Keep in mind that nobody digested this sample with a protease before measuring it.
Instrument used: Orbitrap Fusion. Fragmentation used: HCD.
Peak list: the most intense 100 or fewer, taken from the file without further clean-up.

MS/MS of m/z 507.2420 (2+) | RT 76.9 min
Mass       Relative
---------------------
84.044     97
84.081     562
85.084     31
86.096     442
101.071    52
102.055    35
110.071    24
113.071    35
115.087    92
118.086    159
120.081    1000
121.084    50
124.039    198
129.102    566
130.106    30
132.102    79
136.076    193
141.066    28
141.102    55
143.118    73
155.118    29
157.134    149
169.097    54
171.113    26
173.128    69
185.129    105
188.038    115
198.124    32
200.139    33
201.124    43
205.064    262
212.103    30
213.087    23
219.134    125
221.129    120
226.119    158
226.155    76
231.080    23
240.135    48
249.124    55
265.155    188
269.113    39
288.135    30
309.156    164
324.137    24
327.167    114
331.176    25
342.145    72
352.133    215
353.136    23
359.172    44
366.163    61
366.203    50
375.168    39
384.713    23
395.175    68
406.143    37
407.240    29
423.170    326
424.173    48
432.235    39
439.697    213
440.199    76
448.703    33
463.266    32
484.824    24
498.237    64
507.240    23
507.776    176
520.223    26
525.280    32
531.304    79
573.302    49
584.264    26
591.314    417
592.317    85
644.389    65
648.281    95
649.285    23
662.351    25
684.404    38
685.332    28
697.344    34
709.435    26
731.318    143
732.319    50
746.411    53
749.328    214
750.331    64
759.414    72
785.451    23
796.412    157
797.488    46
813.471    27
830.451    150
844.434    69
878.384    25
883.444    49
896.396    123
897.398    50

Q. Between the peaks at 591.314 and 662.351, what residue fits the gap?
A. The spacing comes out at 71.037. That corresponds to alanine (A), residue mass 71.037.

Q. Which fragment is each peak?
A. 120.081 -> imm F, 591.314 -> y_5+, 423.170 -> b_4+, 205.064 -> b_2+, 352.133 -> b_3+, 749.328 -> b_7+, 265.155 -> y_2+, 309.156 -> internal-PQT-H2O, 118.086 -> y_1+, 731.318 -> b_7-H2O+, 896.396 -> b_8+, 327.167 -> internal-PQT, 84.044 -> imm Q-NH3, 648.281 -> b_6+, 592.317 -> y_5+ M+1, 395.175 -> a_4+, 750.331 -> b_7+ M+1, 498.237 -> p-H2O++, 101.071 -> imm Q, 366.203 -> y_3+, 121.084 -> imm F M+1, 732.319 -> b_7-H2O+ M+1, 897.398 -> b_8+ M+1, 573.302 -> y_5-H2O+, 424.173 -> b_4+ M+1, 359.172 -> b_4-CH4SO+, 288.135 -> b_3-CH4SO+, 685.332 -> b_7-CH4SO+, 141.066 -> b_2-CH4SO+, 520.223 -> b_5+, 662.351 -> y_6+, 878.384 -> b_8-H2O+, 324.137 -> a_3+, 353.136 -> b_3+ M+1, 507.240 -> p++, 649.285 -> b_6+ M+1

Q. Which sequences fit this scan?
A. GM[+15.9949]FAPQTFV
Match confidence: very strong
Likely also present: ALADIVWRA, charge 2, m/z 507.79; its peaks: 185.129 -> b_2+, 432.235 -> y_3+, 531.304 -> y_4+, 644.389 -> y_5+, 759.414 -> y_6+, 830.451 -> y_7+